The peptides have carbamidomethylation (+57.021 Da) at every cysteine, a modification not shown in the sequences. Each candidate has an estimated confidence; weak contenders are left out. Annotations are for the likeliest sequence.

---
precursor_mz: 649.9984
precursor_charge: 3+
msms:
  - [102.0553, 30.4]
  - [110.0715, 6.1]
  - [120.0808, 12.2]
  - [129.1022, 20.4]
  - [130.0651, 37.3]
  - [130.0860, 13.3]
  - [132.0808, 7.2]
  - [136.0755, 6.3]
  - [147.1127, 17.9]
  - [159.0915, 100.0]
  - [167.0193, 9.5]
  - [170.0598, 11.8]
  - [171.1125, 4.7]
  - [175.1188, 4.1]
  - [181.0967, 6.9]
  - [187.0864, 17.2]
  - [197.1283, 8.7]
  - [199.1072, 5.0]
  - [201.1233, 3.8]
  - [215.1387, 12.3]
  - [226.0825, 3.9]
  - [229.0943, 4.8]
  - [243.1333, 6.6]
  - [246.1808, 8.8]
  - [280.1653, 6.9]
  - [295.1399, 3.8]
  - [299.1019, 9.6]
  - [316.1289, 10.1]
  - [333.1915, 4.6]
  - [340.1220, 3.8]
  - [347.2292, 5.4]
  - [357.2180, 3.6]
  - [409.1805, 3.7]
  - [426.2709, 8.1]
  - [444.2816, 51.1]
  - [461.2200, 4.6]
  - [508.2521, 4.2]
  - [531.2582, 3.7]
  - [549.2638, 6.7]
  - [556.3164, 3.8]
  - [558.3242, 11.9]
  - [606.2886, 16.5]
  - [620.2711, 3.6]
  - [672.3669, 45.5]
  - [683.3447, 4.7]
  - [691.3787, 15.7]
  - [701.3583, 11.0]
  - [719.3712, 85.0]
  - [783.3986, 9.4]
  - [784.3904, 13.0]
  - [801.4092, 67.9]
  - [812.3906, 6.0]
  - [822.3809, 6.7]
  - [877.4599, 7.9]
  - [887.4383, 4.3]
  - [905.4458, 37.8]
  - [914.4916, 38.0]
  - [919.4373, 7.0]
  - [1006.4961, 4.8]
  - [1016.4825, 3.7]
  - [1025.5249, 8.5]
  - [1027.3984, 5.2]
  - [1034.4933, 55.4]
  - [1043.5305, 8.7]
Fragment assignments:
147.1127,y1
246.1808,y2
347.2292,y3
444.2816,y4
558.3242,y5
672.3669,y6
801.4092,y7
914.4916,y8
1043.5305,y9
333.1915,b3
549.2638,b5
606.2886,b6
719.3712,b7
905.4458,b8
1034.4933,b9
129.1022,y1-H2O
130.0860,y1-NH3
426.2709,y4-H2O
783.3986,y7-H2O
784.3904,y7-NH3
1025.5249,y9-H2O
531.2582,b5-H2O
701.3583,b7-H2O
887.4383,b8-H2O
1016.4825,b9-H2O
691.3787,a7
877.4599,a8
1006.4961,a9
171.1125,internal GL
181.0967,internal PT-H2O
199.1072,internal PT
201.1233,internal TV
215.1387,internal EI-CO
229.0943,internal NN
243.1333,internal EI
316.1289,internal WE
102.0553,E immonium
120.0808,F immonium
159.0915,W immonium
Sequence: KGFSEGLWEIENNPTVK
Confidence: confident, 99%
Modified residues: none; Calculated mass: 1946.9738 Da; Precursor error: -0.2 ppm; Matched intensity: 80%; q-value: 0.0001; Organism: Homo sapiens

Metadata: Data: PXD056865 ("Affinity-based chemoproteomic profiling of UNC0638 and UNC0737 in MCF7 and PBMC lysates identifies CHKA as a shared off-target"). The sample was sourced from Homo sapiens. Affinity-based chemoproteomics was used to find protein targets of the G9a/GLP inhibitor UNC0638 and its inactive control UNC0737. A biotinylated UNC0638 analogue on streptavidin beads enriched binders from MCF7 or PBMC lysates pre-incubated with DMSO, UNC0638 or UNC0737 as competitors. The proteins were cleaved with trypsin. Measurements were performed with Q Exactive as the instrument. Fragments with a clear isotope pattern were recalculated as singly charged ions.